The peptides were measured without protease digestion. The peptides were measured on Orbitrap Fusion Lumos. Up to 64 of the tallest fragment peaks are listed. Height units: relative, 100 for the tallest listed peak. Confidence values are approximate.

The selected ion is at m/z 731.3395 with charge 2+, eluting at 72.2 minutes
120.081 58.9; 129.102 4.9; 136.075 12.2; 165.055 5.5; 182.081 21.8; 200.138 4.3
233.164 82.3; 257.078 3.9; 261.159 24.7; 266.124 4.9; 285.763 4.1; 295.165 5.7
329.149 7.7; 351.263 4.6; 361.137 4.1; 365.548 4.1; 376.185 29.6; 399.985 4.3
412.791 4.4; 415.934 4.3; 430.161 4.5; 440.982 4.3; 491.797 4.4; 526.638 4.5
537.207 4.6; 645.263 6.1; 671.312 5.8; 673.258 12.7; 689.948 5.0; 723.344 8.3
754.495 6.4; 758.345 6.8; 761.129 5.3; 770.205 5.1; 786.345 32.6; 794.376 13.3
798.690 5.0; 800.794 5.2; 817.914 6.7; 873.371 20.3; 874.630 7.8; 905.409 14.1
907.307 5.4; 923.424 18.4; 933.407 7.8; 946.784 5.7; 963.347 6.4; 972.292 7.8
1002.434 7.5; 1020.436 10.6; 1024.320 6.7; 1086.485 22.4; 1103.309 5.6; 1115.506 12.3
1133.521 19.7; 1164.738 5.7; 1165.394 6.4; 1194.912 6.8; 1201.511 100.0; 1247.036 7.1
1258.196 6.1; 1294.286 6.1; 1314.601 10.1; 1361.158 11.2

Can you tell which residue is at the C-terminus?
Y (tyrosine).

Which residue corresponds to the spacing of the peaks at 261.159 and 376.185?
The two peaks differ by 115.026; this matches aspartate (D), residue mass 115.027.

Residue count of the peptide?
Length: 12 residues.

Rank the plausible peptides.
FLDYEAGHLSFY, 0.98

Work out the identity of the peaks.
ion	m/z
y1	182.081
y2	329.149
y6	723.344
y7	794.376
y8	923.424
y9	1086.485
y10	1201.511
y11	1314.601
b2	261.159
b3	376.185
b8	933.407
b10	1133.521
y8-H2O	905.409
b10-H2O	1115.506
a2	233.164
internal-AGH	266.124
F immonium	120.081
Y immonium	136.075

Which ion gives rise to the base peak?
The annotation at m/z 1201.511 is y10, which stands for the last 10 residues (DYEAGHLSFY), charge 1+.

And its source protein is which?
E3 ubiquitin-protein ligase TRIM11 (TRIM11, Q96F44), residues 407 to 418.